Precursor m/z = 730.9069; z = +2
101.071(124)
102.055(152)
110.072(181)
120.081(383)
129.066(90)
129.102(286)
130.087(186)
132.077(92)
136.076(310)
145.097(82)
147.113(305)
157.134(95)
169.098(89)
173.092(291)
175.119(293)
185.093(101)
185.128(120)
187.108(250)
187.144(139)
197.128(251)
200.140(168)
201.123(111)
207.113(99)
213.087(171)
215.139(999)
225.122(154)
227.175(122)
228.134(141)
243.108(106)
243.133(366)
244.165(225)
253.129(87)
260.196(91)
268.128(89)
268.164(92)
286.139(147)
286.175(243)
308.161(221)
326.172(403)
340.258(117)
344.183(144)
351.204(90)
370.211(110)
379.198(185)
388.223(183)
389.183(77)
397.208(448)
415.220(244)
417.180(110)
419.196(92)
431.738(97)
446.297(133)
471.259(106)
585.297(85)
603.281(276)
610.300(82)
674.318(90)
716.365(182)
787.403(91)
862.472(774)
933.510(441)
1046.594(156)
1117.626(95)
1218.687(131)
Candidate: EITALAPSTMK[Carboxymethyl]IK
How sure: 75%
Alternatives: something unlisted (confidence 25%)
Measured neutral mass: 1459.799 Da
Peak assignments:
a2: 215.139
y7: 862.472
b4-H2O: 397.208
y8: 933.510
b3-H2O: 326.172
b2: 243.133
y1: 147.113
TA internal: 173.092
y1-H2O: 129.102
PSTMK[Carboxymethyl] internal: 603.281
b4: 415.220
ITA internal: 286.175
y1-NH3: 130.087
PSTMK[Carboxymethyl]I internal: 716.365
y9: 1046.594
b2-H2O: 225.122
a1: 102.055
PST internal: 286.139
b3: 344.183
y3: 446.297
y11: 1218.687
AL internal: 185.128
PSTM internal: 417.180
PS internal: 185.093
y7²⁺: 431.738
AL-CO internal: 157.134
y10: 1117.626
ITA-H2O internal: 268.164
TMK[Carboxymethyl] internal: 419.196
y2: 260.196
PST-H2O internal: 268.128
AP internal: 169.098
TA-CO internal: 145.097

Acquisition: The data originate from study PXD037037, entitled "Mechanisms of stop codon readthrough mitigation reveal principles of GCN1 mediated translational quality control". The study's record names Caenorhabditis elegans and Homo sapiens. Digestion protease: trypsin. Measured on Q Exactive HF (HCD).